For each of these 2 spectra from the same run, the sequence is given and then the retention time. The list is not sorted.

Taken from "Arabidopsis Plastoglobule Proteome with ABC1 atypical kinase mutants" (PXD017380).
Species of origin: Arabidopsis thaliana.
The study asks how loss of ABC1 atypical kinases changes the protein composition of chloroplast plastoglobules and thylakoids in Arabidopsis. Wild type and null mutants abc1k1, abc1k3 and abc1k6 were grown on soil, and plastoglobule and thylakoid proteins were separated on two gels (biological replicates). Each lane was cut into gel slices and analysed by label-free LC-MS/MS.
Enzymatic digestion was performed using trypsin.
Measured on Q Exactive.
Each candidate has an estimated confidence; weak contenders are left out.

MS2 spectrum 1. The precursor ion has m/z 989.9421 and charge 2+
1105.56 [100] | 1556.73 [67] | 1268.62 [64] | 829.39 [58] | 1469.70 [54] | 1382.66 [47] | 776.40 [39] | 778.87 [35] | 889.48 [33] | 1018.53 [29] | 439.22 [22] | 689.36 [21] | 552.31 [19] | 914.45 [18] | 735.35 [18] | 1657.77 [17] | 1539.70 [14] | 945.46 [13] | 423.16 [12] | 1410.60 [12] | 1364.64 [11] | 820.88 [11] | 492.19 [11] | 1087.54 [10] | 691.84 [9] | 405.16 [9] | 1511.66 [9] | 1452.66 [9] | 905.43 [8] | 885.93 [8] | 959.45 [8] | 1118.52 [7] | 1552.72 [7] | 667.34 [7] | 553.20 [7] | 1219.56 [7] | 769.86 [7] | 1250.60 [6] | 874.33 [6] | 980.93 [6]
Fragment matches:
ion	m/z
y3 +YEK	439.22
y4 +L	552.31
y5 +H	689.36
y6 +S	776.40
y7 +L	889.48
y8 +E	1018.53
y9 +S	1105.56
y10 +Y	1268.62
y11 +N	1382.66
y11^2+	691.84
y12 +S	1469.70
y12^2+	735.35
y13 +S	1556.73
y13^2+	778.87
y14 +T	1657.77
y14^2+	829.39
y15^2+ +L	885.93
y16^2+ +G	914.45
b4	423.16
b8	874.33
y9-H2O	1087.54
y10-H2O	1250.60
y11-H2O	1364.64
y12-NH3	1452.66
y13-NH3	1539.70
y13-H2O^2+	769.86
y14-NH3^2+	820.88
y16-H2O^2+	905.43
precursor-H2O^2+	980.93
Likeliest peptide: C[Trioxidation]GLTSSNYSELSHLYEK [very likely, 90%]
RT: 37.3 min

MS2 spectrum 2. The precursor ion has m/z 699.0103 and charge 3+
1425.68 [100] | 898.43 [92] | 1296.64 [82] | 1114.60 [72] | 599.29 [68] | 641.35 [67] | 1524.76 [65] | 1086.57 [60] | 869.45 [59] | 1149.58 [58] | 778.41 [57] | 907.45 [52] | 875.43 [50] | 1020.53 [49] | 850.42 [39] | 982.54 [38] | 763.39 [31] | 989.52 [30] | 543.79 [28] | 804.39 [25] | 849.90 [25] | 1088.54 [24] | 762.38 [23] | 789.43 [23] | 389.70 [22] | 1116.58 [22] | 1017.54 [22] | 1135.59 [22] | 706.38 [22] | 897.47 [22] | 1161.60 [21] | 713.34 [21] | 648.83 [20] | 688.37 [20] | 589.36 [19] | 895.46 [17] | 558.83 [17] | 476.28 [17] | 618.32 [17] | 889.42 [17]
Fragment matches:
ion	m/z
y5	641.35
y6 +H	778.41
y6^2+	389.70
y7 +E	907.45
y8 +L	1020.53
y9 +E	1149.58
y10 +F	1296.64
y10^2+	648.83
y11 +E	1425.68
y11^2+	713.34
y12 +V	1524.76
y13^2+ +C[Propionamide]	849.90
y14^2+ +P	898.43
y14^3+	599.29
y7-H2O	889.42
Likeliest peptide: WIPC[Propionamide]VEFELEHGFVYR [very likely, 90%]
RT: 42.3 min